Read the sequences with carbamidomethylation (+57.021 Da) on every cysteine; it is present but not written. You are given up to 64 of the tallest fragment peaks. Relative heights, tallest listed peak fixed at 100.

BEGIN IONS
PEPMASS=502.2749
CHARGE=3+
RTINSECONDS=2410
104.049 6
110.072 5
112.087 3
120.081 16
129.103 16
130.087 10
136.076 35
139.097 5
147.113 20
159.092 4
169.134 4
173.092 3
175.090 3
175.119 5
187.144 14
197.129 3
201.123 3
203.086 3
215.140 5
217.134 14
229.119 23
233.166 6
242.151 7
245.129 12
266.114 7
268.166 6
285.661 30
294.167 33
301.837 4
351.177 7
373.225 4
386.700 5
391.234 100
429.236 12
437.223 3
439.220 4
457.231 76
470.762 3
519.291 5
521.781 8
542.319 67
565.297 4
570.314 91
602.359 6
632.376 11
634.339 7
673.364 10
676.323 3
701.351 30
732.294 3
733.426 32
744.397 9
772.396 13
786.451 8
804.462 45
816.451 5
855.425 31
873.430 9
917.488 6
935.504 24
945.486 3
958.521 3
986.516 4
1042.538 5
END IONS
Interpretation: RHYLMATLQPFK
Est. probability: 99%
Other candidates: none
Explained intensity: 89%
Cleavages seen: 9 of 11
Precursor neutral mass: 1503.803 Da
Order not shown by the fragments: R1-H2, P10-F11
Peak assignments:
  110.07 immonium H
  112.09 immonium R-NH3
  120.08 immonium F
  129.10 y1-H2O
  130.09 y1-NH3
  136.08 immonium Y
  147.11 y1
  173.09 internal AT
  175.09 internal MA-CO
  187.14 internal TL-CO
  197.13 internal TL-H2O
  203.09 internal MA
  215.14 internal TL
  217.13 internal PF-CO
  229.12 b3++
  242.15 internal LQ
  245.13 internal PF
  285.66 b4++
  294.17 b2
  351.18 b5++
  373.23 y3-H2O
  386.70 b6++
  391.23 y3
  429.24 a3
  437.22 b7++
  439.22 b3-H2O
  457.23 b3
  519.29 y4
  542.32 a4
  570.31 b4
  632.38 y5
  673.36 a5
  701.35 b5
  733.43 y6
  744.40 a6
  772.40 b6
  786.45 y7-H2O
  804.46 y7
  855.43 b7-H2O
  917.49 y8-H2O
  935.50 y8
  986.52 b8

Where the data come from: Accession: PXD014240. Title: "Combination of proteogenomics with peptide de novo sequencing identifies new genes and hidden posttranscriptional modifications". Organism(s): Sordaria macrospora. Sample conditions: strain: R19027 (wild type); genotype: wild type; genome: PRJNA391581; material: mycelium; time: 7 days; medium: BMM liquid medium; method: trypsin digestion, pH 8. Proteins were proteolysed with trypsin.